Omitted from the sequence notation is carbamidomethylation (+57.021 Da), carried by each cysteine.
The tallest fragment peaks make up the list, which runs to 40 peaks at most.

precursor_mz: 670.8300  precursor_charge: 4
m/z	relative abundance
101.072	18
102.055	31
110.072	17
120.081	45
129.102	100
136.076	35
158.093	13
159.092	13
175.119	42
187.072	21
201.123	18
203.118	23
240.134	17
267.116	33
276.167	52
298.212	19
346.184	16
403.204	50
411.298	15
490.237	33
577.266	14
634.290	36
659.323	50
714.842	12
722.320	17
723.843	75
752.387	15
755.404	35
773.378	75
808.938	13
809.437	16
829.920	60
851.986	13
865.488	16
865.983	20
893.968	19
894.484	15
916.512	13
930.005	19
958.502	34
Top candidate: M(ox)FNQDIEKLVEGEEVVRENETR
Probability correct: 0.90
Lower-ranked matches: none
Mods: oxidation on M1 | Mass error: +3.7 ppm | Backbone bonds with an ion: 7 of 21 | Organism: Homo sapiens | Measured neutral mass: 2679.291 Da | Stretches of unproven order: M1-E7, G12-E20
Identified fragments: 175.119 is y1+, 276.167 is y2+, 659.323 is y11++, 723.843 is y12++, 773.378 is y13++, 829.920 is y14++, 893.968 is y15++, 158.093 is y1-NH3+, 714.842 is y12-H2O++, 267.116 is a2+, 187.072 is int EG, 101.072 is Q immonium, 102.055 is E immonium, 120.081 is F immonium

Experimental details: Origin (species): Homo sapiens. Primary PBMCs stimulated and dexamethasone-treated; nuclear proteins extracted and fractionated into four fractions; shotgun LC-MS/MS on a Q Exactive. Conditions of this sample: material: peripheral blood mononuclear cells; treatment: inflammatory stimulation plus dexamethasone; extract: nuclear proteins; method: Q Exactive LC-MS/MS. Enzyme: trypsin. The spectra were recorded with HCD fragmentation.